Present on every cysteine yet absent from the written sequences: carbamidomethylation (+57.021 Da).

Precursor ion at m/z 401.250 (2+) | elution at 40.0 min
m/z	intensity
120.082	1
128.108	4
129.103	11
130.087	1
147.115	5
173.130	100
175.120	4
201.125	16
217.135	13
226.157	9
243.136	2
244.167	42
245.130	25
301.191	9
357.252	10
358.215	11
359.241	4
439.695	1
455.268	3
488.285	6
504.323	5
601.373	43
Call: TVPFLPK, probability 0.99
Elemental formula: C40H64N8O9; Intensity explained: 94%; Backbone bonds with an ion: 5 of 6; Source protein: Dysbindin (DTNBP1, Q96EV8); Protein positions: 38-44; Protein's organism: Homo sapiens
Peak identities: 173.130 is a2; 601.373 is y5; 244.167 is y2; 245.130 is internal-PF; 201.125 is b2; 217.135 is internal-PF-CO; 129.103 is y1-H2O; 358.215 is internal-PFL; 357.252 is y3; 226.157 is y2-H2O; 301.191 is y5++; 504.323 is y4; 147.115 is y1; 455.268 is internal-PFLP; 130.087 is y1-NH3; 120.082 is F immonium

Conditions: Sample: Homo sapiens. Enzyme used for proteolysis: trypsin. Fragmentation by HCD.